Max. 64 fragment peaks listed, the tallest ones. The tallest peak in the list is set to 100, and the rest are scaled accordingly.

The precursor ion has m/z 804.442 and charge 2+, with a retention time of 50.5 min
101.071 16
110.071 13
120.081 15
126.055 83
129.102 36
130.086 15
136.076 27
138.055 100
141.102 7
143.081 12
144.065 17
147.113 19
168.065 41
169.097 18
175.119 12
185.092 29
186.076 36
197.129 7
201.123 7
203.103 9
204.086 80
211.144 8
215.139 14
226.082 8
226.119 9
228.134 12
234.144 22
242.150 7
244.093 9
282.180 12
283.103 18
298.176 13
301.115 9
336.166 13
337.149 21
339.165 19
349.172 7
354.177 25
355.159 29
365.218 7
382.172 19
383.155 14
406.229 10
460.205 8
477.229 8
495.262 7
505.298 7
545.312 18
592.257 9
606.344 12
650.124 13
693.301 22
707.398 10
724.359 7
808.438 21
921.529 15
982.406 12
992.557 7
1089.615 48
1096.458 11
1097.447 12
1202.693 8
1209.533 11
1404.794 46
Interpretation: TTLPALTTTVTGTK with O-linked sugar of composition HexNAc1 (+203.079 Da) (unlocalised) (strong)
Neutral mass: 1606.869 Da
Ion assignments: y1 +K at 147.113, y4 +TGT at 406.229, y5 +V at 505.298, y6 +T at 606.344, y7 +T at 707.398, y8 +T at 808.438, y9 +L at 921.529, y10 +A at 992.557, y11 +P at 1089.615, y11^2+ at 545.312, y12 +L at 1202.693, b2 +TT at 203.103, y1-H2O at 129.102, y1-NH3 at 130.086, b2-H2O at 185.092, b3-H2O at 298.176, HexNAc fragment at 138.055, HexNAc fragment at 144.065, HexNAc-2H2O at 168.065, HexNAc-H2O at 186.076, HexNAc at 204.086, Y0 at 1404.794, internal-PA-CO at 141.102, internal-PA at 169.097, internal-TL-H2O at 197.129, internal-TV at 201.123, internal-LP at 211.144, internal-TL at 215.139, internal-LPA at 282.180

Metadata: Source organism: Drosophila melanogaster. Digestion: trypsin. Mass spectrometer: Q Exactive. Fragmentation method: HCD.